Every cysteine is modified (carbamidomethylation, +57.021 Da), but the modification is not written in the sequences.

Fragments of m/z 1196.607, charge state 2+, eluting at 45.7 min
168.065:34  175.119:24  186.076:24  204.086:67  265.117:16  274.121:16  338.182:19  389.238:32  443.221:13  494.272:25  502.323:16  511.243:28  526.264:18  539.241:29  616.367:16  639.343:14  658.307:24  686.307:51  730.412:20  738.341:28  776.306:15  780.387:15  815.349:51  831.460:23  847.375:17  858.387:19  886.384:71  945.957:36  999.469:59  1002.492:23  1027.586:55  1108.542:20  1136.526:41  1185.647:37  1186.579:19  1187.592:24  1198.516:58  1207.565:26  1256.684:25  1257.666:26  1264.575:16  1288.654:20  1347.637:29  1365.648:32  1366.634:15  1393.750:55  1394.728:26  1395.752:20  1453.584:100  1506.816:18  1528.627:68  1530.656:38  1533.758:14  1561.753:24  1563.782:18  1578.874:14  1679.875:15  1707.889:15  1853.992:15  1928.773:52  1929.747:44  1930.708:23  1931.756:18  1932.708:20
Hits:
1. LCQHFEALHAGTPVTNNLLEK (almost certain)
Formula: C105H166N30O32S
Explained intensity: 51%
Bonds covered: 15 of 20
Measured neutral mass: 2391.199 Da
Order not shown by the fragments: L1-C2, Q3-H4, P13-V14, L19-K21
Explained peaks:
886.384	b7
999.469	b8
1027.586	y9
1393.750	y13
815.349	b6
686.307	b5
1136.526	b9
1185.647	y11
945.957	b17²⁺
389.238	y3
1365.648	b12
539.241	b4
1347.637	b12-H2O
511.243	a4
1207.565	b10
1256.684	y12
1561.753	b14
1187.592	p-H2O²⁺
831.460	y7
1002.492	b18²⁺
1108.542	a9
730.412	y6
858.387	a7
1506.816	y14
526.264	int PVTNN
616.367	y5
274.121	b2
1264.575	b11
502.323	y4
1853.992	y17
1533.758	a14
639.343	int PVTNNL

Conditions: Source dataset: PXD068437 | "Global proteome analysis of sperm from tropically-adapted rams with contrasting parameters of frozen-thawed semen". Organism(s): Ovis aries. Washed sperm lysed in urea buffer, acetone-precipitated, reduced with DTT, alkylated with iodoacetamide, trypsin digested, C18 desalted; nano-UHPLC C18 with 170 min gradient, Q Exactive Plus, positive-mode DDA top-20 HCD, technical duplicates. Experimental condition: strain: hair sheep. Cleaved with trypsin. MS/MS acquired on Q Exactive Plus.